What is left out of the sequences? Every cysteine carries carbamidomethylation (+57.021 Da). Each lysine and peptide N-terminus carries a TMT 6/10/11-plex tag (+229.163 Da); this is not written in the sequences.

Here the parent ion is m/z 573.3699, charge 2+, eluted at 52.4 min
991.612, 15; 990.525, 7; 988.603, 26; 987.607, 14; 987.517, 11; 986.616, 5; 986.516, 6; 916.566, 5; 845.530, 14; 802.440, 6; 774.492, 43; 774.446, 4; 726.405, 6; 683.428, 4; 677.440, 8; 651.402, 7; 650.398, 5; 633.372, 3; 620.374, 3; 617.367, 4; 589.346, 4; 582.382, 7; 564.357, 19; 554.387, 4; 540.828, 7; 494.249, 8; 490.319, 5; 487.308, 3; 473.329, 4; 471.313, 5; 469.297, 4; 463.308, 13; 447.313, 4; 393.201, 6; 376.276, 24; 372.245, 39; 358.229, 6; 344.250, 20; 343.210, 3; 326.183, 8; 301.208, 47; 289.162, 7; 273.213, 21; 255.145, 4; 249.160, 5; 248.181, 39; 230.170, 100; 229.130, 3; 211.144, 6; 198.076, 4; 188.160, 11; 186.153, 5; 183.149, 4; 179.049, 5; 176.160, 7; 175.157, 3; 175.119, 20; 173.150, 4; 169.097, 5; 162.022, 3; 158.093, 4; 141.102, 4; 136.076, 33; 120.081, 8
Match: AAPLTSK - very high
Mods: only the fixed ones | Calculated mass: 1144.7222 Da | Mass error: +2.7 ppm | Share of listed intensity explained: 49% | Protein match: Cytoplasmic polyadenylation element-binding protein 3 (Cpeb3, Q7TN99) | Position in protein: 310-316 | Taxon: Mus musculus | Measured neutral mass: 1144.725 Da | Residues the ladder does not order: none
Assigned peaks: 230.170 [whole tag]; 273.213 [a1]; 301.208 [b1]; 344.250 [a2]; 372.245 [b2]; 376.276 [y1]; 463.308 [y2]; 469.297 [b3]; 554.387 [a4]; 564.357 [y3]; 582.382 [b4]; 677.440 [y4]; 683.428 [b5]; 774.492 [y5]; 845.530 [y6]

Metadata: The sample is from Mus musculus. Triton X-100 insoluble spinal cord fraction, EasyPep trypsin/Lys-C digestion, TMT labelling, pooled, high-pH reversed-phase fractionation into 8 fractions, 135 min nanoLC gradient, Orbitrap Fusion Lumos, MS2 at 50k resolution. Sample details: material: spinal cord, Triton X-100 insoluble fraction; extract: 0.5% Triton X-100 insoluble fraction. The protein sample was treated with trypsin for digestion. Measured on Orbitrap Fusion Lumos.